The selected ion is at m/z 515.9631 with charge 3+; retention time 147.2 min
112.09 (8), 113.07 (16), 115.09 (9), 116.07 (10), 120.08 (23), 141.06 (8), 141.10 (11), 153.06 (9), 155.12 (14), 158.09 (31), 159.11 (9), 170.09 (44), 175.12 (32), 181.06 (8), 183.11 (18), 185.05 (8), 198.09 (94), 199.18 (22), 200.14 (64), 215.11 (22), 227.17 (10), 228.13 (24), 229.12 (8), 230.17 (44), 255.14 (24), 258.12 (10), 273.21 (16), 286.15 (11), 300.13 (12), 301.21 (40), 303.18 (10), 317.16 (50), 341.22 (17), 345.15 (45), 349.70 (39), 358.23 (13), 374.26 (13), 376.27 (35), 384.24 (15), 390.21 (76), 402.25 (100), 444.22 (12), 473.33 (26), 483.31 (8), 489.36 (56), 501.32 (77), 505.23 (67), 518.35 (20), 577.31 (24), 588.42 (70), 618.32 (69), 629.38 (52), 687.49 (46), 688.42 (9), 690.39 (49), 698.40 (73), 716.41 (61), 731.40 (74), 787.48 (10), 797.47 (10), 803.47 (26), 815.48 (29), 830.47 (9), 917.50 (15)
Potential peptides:
1. (+229.16)-ATVQSVLLDSAGR (confident)
Chemical formula: C63[13C]4H117N18[15N]O22
Share of listed intensity explained: 58%
Cleavages seen: 11 of 12
Neutral mass: 1544.867 Da
Residues the ladder does not order: A11-G12
Annotation: y1 = 175.12, y3 = 303.18, y4 = 390.21, y5 = 505.23, y6 = 618.32, y7 = 731.40, y8 = 830.47, y9 = 917.50, b1 = 301.21, b2 = 402.25, b3 = 501.32, b4 = 629.38, b5 = 716.41, b6 = 815.48, y1-NH3 = 158.09, y2-NH3 = 215.11, y3-NH3 = 286.15, b2-H2O = 384.24, b3-H2O = 483.31, b5-H2O = 698.40, b6-H2O = 797.47, a1 = 273.21, a2 = 374.26, a3 = 473.33, a5 = 688.42, a6 = 787.48, internal LL-CO = 199.18, internal VQ-CO = 200.14, internal LL = 227.17, internal VQ = 228.13, internal LD = 229.12, imm. R-NH3 = 112.09, tag ion = 230.17

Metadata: The study covers Mus musculus and Rattus norvegicus. Protease used: trypsin. Data were collected on Q Exactive HF.